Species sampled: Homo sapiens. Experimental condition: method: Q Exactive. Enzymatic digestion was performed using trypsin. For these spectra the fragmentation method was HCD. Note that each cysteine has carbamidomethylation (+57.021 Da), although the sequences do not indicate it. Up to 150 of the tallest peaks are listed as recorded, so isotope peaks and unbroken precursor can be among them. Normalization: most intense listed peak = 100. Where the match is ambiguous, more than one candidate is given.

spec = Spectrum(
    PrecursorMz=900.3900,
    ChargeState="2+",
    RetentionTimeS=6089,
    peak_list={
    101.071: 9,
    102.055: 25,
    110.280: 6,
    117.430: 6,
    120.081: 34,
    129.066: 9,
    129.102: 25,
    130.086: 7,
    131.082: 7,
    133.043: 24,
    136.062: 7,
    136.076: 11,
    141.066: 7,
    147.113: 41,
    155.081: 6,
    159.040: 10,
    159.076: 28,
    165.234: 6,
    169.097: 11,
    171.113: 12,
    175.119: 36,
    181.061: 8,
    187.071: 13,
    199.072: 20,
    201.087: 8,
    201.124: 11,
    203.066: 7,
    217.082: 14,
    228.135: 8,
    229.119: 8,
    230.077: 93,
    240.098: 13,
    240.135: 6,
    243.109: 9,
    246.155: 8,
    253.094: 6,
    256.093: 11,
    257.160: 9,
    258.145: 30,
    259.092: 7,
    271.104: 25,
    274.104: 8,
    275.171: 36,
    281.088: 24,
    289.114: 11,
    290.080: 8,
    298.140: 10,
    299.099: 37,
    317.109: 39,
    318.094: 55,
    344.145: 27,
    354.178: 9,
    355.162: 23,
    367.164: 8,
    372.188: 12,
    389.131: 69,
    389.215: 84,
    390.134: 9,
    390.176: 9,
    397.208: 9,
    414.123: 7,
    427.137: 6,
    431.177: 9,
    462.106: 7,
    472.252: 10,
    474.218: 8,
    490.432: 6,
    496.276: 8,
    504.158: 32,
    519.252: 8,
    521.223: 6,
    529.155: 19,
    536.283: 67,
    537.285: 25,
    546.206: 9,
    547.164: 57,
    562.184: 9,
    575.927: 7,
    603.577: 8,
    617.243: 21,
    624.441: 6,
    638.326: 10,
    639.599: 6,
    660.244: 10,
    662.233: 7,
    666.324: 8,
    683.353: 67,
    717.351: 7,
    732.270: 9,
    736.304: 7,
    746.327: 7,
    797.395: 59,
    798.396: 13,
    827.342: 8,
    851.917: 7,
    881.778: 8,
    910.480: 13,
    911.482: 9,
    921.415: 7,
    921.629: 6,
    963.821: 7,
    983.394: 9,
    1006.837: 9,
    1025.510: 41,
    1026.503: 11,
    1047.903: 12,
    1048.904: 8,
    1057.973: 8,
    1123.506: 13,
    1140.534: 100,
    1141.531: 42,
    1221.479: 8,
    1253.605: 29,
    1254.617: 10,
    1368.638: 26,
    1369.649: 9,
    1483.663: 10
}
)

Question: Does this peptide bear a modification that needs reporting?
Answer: Yes - carbamylation on the N-terminus.

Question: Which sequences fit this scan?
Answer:
1. (carb)-DASDDLDDLNFFNQK | almost certain

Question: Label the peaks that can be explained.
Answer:
* 147.113 = y1
* 275.171 = y2
* 389.215 = y3
* 536.283 = y4
* 683.353 = y5
* 797.395 = y6
* 910.480 = y7
* 1025.510 = y8
* 1140.534 = y9
* 1368.638 = y11
* 1483.663 = y12
* 159.040 = b1
* 230.077 = b2
* 317.109 = b3
* 547.164 = b5
* 660.244 = b6
* 129.102 = y1-18
* 130.086 = y1-17
* 257.160 = y2-18
* 258.145 = y2-17
* 372.188 = y3-17
* 519.252 = y4-17
* 666.324 = y5-17
* 1123.506 = y9-17
* 299.099 = b3-18
* 414.123 = b4-18
* 529.155 = b5-18
* 289.114 = a3
* 131.082 = int. AS-28
* 141.066 = int. AS-18
* 159.076 = int. AS
* 201.124 = int. DL-28
* 203.066 = int. SD
* 228.135 = int. LN
* 229.119 = int. DL
* 243.109 = int. NQ
* 256.093 = int. ASD-18
* 274.104 = int. ASD
* 318.094 = int. SDD
* 344.145 = int. DDL
* 389.131 = int. ASDD
* 390.176 = int. FNQ
* 431.177 = int. SDDL
* 101.071 = Q immonium
* 120.081 = F immonium
* 390.134 = int. ASDD isotope
* 537.285 = y4 isotope
* 798.396 = y6 isotope
* 911.482 = y7 isotope
* 1141.531 = y9 isotope
* 1369.649 = y11 isotope

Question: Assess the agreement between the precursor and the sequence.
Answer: The expected m/z is 900.3896, making the error +0.5 ppm.

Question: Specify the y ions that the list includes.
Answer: y1, y2, y3, y4, y5, y6, y7, y8, y9, y11 and y12.

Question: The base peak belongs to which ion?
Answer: That peak, m/z 1140.534, is y9: the last 9 residues (DDLNFFNQK), charge 1+.